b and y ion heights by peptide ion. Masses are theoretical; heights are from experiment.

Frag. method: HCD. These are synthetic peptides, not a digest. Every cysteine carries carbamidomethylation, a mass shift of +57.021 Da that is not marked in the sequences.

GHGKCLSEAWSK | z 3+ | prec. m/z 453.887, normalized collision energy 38
(147.113 58) "y1+"
(195.088 100) "b2+"
(234.145 77) "y2+"
(252.109 30) "b3+"
(420.224 25) "y3+"
(435.200 9) "b8++"
(490.729 9) "y8++"
(491.261 35) "y4+"
(540.235 11) "b5+"
(620.304 19) "y5+"
(707.336 35) "y6+"
(980.451 9) "y8+"

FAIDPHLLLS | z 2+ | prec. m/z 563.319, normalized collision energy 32
(106.050 14) "y1+"
(110.071 5) "Imm-H"
(219.113 100) "b2+"
(219.134 18) "y2+"
(332.197 4) "b3+"
(341.171 11) "b6++"
(397.713 18) "b7++"
(445.302 2) "y4+"
(447.224 13) "b4+"
(454.255 6) "b8++"
(454.266 6) "y8++"
(544.277 1) "b5+"
(582.361 14) "y5+"
(679.414 98) "y6+"
(681.336 13) "b6+"
(794.420 28) "b7+"
(794.441 28) "y7+"
(907.504 37) "b8+"
(907.525 37) "y8+"
(978.562 14) "y9+"
(1020.588 3) "b9+"

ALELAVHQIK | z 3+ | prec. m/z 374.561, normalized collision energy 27
(147.113 27) "y1+"
(185.128 47) "b2+"
(260.197 10) "y2+"
(263.161 15) "y4++"
(312.695 24) "y5++"
(314.171 15) "b3+"
(348.214 40) "y6++"
(388.255 23) "y3+"
(404.756 49) "y7++"
(427.255 4) "b4+"
(469.277 30) "y8++"
(525.314 98) "y4+"
(525.819 12) "y9++"
(624.383 47) "y5+"
(695.420 100) "y6+"
(808.504 26) "y7+"
(937.547 6) "y8+"